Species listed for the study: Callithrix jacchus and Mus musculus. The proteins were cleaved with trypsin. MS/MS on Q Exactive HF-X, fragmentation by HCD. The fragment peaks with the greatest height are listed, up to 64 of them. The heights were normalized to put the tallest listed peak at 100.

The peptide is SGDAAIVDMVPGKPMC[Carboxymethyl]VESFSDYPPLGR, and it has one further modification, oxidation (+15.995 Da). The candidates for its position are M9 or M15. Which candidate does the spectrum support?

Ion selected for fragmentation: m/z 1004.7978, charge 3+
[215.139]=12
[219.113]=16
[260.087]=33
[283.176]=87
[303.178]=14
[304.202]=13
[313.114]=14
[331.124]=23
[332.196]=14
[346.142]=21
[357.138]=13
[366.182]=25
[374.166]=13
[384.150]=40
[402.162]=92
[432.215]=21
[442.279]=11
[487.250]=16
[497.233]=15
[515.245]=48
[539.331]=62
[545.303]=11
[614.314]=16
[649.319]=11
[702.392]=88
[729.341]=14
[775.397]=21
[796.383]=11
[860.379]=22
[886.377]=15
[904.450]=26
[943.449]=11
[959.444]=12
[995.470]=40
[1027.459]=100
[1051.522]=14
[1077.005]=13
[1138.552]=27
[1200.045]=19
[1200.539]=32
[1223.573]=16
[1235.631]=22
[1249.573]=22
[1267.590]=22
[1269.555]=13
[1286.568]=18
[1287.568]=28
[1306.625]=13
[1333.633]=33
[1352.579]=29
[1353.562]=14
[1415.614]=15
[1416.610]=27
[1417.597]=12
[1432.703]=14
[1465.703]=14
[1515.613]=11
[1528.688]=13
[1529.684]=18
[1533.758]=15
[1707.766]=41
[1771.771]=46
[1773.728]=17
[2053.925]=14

For b9 at 860.379, y15(2+) at 886.377 and y15 at 1771.771, M15 gives a match and placement on M9 gives none. The modification sits at M15, so the peptide is SGDAAIVDMVPGKPM[Oxidation]C[Carboxymethyl]VESFSDYPPLGR.

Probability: 99%
Peaks accounted for:
260.087: b3
283.176: int. PGK
313.114: b4-H2O
331.124: b4
346.142: int. VDM
374.166: a5
384.150: b5-H2O
402.162: b5
442.279: y4
487.250: a6
497.233: b6-H2O
515.245: b6
539.331: y5
614.314: b7
702.392: y6
729.341: b8
860.379: b9
886.377: y15(2+)
904.450: y8
959.444: b10
1051.522: y9
1077.005: y19(2+)
1138.552: y10
1200.045: y21(2+)
1200.539: y21(2+) isotope
1249.573: y22(2+)
1267.590: y11
1707.766: y15-CH4SO
1771.771: y15
2053.925: y18
Further peaks fit a co-eluting peptide: FAFLLESTM[Oxidation]NEYIEQR [z=2] - b2 219.113, y2 303.178, b3 366.182, y4 545.303, y10 1286.568, y11 1415.614, y12 1528.688